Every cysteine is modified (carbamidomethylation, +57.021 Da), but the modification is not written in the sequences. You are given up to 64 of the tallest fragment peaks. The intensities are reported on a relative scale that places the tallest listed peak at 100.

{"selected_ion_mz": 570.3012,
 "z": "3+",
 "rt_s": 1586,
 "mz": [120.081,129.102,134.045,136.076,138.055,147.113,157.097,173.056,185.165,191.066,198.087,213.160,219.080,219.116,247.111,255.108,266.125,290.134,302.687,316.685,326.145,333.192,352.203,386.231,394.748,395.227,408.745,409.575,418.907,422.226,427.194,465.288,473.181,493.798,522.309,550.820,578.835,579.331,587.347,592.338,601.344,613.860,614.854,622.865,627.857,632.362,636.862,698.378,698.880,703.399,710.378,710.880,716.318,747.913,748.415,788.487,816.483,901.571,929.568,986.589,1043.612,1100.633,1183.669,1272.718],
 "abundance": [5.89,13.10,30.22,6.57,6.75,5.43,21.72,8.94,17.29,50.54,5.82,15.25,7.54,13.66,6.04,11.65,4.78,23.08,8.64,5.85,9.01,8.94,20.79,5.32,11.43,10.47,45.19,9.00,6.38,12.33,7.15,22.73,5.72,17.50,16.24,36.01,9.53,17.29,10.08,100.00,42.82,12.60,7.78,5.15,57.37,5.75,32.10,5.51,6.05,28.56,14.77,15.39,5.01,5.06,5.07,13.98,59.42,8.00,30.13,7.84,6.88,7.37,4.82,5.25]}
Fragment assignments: 134.045: y1, 191.066: y2, 290.134: y3, 266.125: b3, 422.226: b4, 632.362: b6, 316.685: b6++, 703.399: b7, 352.203: b7++, 816.483: b8, 408.745: b8++, 929.568: b9, 465.288: b9++, 986.589: b10, 493.798: b10++, 1043.612: b11, 522.309: b11++, 1100.633: b12, 550.820: b12++, 601.344: b13++, 1272.718: b14, 636.862: b14++, 710.378: b15++, 173.056: y2-H2O, 716.318: y9-CH4SO, 1183.669: b13-H2O, 592.338: b13-H2O++, 627.857: b14-H2O++, 788.487: a8, 901.571: a9, 129.102: internal VG-CO, 157.097: internal VG, 219.080: internal AM[Oxidation], 219.116: internal M[Oxidation]V-CO, 247.111: internal M[Oxidation]V, 710.880: b15++ isotope
Top hit: AGHRPIALIGGGTAM[Oxidation]VGD
Chance of being right: 0.99
Elemental formula: C72H121N23O23S
Precursor mass error: +5.3 ppm
Matched intensity: 77%
Backbone bonds with an ion: 14 of 17
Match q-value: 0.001
Organism: Acetivibrio thermocellus
Peptide ends: one end was not made by the enzyme
Residues whose order the peaks leave open: A1-H3, P5-I6

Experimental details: Conditions of this sample: organism: SEM1b microbial consortium (Ruminiclostridium thermocellum, Coprothermobacter proteolyticus, Methanothermobacter thermautotrophicus and others); material: cells from culture; medium: spruce cellulose medium; time: 23 h. Proteins were cut into peptides with trypsin. Acquisition: HCD on Q Exactive.